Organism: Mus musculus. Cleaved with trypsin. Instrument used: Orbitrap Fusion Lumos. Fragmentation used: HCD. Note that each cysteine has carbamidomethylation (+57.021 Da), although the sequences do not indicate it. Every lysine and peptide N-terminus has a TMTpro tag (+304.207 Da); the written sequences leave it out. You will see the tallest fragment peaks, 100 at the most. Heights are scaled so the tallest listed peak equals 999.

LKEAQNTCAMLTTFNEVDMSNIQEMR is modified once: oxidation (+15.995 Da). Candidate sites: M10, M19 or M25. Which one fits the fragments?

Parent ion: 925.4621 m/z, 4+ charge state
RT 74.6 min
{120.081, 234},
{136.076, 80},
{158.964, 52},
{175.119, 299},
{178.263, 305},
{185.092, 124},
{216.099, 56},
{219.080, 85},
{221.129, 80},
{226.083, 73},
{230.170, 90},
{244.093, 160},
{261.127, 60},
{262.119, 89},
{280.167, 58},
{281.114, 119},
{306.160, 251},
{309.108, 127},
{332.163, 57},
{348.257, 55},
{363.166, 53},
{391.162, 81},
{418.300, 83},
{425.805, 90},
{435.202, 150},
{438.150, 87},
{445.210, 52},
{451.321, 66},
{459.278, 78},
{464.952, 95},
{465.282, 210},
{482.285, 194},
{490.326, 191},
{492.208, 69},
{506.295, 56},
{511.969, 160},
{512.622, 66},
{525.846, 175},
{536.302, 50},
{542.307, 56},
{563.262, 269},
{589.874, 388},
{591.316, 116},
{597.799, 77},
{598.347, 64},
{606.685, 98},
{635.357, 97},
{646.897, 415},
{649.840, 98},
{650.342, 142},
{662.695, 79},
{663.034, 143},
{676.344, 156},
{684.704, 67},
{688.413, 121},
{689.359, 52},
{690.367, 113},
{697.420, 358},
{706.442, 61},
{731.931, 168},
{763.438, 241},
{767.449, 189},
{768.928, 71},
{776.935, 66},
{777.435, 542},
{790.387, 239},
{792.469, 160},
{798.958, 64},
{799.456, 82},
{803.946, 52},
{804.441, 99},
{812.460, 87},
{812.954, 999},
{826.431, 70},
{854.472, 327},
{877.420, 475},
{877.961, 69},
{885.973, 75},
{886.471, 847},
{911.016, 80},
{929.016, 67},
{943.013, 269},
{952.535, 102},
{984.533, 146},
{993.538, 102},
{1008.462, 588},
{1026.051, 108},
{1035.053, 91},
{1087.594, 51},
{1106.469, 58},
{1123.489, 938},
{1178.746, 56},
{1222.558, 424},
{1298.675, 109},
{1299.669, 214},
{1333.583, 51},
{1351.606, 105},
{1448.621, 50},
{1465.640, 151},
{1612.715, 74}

The peptide is LKEAQNTCAM[Oxidation]LTTFNEVDMSNIQEMR, with the modification on M10. There is a fit between b10²⁺ at 886.471, y8 at 1008.462 and y9 at 1123.489 and M10, and none between b10²⁺ at 886.471, y8 at 1008.462 and y9 at 1123.489 and M19. Placement on M10 fits b10²⁺ at 886.471, y8 at 1008.462 and y9 at 1123.489; placement on M25 does not.

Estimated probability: 99%
Annotation:
imm F: 120.081
y1: 175.119
int NT: 216.099
int AM[Oxidation]: 219.080
int NE-H2O: 226.083
int NE: 244.093
int M[Oxidation]L: 261.127
int FN: 262.119
y2: 306.160
int AM[Oxidation]L: 332.163
int TFN: 363.166
int FNE: 391.162
b1: 418.300
b2²⁺: 425.805
y3: 435.202
b3²⁺: 490.326
int TFNE: 492.208
b4²⁺: 525.846
y4: 563.262
b5²⁺: 589.874
b6²⁺: 646.897
y5: 676.344
b7-H2O²⁺: 688.413
b7²⁺: 697.420
b8-NH3²⁺: 768.928
b8²⁺: 777.435
y6: 790.387
b9-H2O²⁺: 803.946
b9-NH3²⁺: 804.441
b9²⁺: 812.954
y7: 877.420
b10-NH3²⁺: 877.961
b10²⁺: 886.471
b11²⁺: 943.013
b12-H2O²⁺: 984.533
b12²⁺: 993.538
y8: 1008.462
b13-H2O²⁺: 1035.053
y9-NH3: 1106.469
y9: 1123.489
b5: 1178.746
y10: 1222.558
y11-H2O: 1333.583
y11: 1351.606
y12-NH3: 1448.621
y12: 1465.640
y13: 1612.715